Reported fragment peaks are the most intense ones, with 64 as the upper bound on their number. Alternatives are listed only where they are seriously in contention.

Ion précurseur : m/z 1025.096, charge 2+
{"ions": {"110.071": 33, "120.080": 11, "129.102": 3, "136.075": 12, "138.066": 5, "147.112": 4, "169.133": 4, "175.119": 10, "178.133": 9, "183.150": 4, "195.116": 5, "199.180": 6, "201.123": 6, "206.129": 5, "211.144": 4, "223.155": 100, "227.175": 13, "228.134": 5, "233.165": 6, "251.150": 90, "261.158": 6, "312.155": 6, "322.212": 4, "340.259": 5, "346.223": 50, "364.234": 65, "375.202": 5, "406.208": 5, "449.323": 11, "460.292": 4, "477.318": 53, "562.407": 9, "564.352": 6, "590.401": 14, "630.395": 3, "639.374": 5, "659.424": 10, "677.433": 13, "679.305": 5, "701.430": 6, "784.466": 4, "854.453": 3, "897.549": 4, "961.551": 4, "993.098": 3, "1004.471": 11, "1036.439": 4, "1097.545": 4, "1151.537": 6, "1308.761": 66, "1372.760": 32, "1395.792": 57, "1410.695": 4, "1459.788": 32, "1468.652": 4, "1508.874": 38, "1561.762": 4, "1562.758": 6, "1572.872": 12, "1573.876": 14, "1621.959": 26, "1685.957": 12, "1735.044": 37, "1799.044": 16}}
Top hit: HIILLSPSNLLM(+15.99)ALQLTR, probability 99%
Monoisotopic mass: 2048.1816 Da; Matched intensity: 84%; Backbone bonds with an ion: 9 of 17; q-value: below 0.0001; Residues whose order the peaks leave open: H1-I2, P7-L10, L11-M12, L14-T17
Ions assigned:
223.155	a2
251.150	b2
1308.761	y12-CH4SO
364.234	b3
1395.792	y13-CH4SO
477.318	b4
346.223	b3-H2O
1508.874	y14-CH4SO
1735.044	y16-CH4SO
110.071	immonium H
1372.760	y12
1459.788	y13
1621.959	y15-CH4SO
1799.044	y16
590.401	b5
1573.876	y14 13C
227.175	int II
677.433	b6
1572.872	y14
1685.957	y15
449.323	a4
659.424	b6-H2O
175.119	y1
562.407	a5
201.123	int LS
701.430	y6
199.180	int II-CO
340.259	int IIL
228.134	int NL
897.549	y8-CH4SO
961.551	y8
784.466	y7-CH4SO
630.395	y5
993.098	precursor-CH4SO²⁺

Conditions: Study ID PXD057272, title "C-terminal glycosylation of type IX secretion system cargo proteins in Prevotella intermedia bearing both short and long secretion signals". The biological source of the sample is Prevotella intermedia ATCC 25611 = DSM 20706. The sample: strain: ATCC 25611; medium: brain-heart infusion and tryptic soy broth with hemin, vitamin K and cysteine; time: 24 h growth. Proteins were subjected to digestion with trypsin. The mass spectrometer used for acquisition was Orbitrap Fusion Lumos.